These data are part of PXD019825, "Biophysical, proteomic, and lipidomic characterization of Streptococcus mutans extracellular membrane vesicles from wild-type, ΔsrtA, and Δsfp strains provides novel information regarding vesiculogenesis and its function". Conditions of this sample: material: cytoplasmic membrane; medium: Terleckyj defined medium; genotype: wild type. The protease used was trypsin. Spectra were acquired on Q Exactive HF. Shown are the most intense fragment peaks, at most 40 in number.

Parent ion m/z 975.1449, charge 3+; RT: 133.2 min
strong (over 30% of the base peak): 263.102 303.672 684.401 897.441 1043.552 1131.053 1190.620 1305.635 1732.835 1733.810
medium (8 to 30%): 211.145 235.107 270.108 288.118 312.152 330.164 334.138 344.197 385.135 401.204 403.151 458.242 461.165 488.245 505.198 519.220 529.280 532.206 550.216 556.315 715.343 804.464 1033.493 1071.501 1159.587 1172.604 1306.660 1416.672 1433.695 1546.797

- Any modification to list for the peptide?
  None.

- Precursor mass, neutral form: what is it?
  By the relation M = (m/z − 1.00728) × 3, M is 2922.413 Da.

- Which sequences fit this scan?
  FDASEIPVFNAGEIQDFPFDKYFVK 0.99

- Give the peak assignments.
  263.102 b2
1043.552 y8
1190.620 y9
1131.053 y19^2+
684.401 y5
1305.635 y10
1733.810 b16
1732.835 y14
1172.604 y9-H2O
1546.797 y12
1433.695 y11
270.108 int(ASE-H2O)
532.206 b5-H2O
334.138 b3
1416.672 y11-NH3
550.216 b5
556.315 y4
401.204 int(ASEI)
344.197 int(PVF)
330.164 int(SEI)
288.118 int(ASE)
235.107 a2
488.245 int(PFDK)
211.145 int(IP)
312.152 int(SEI-H2O)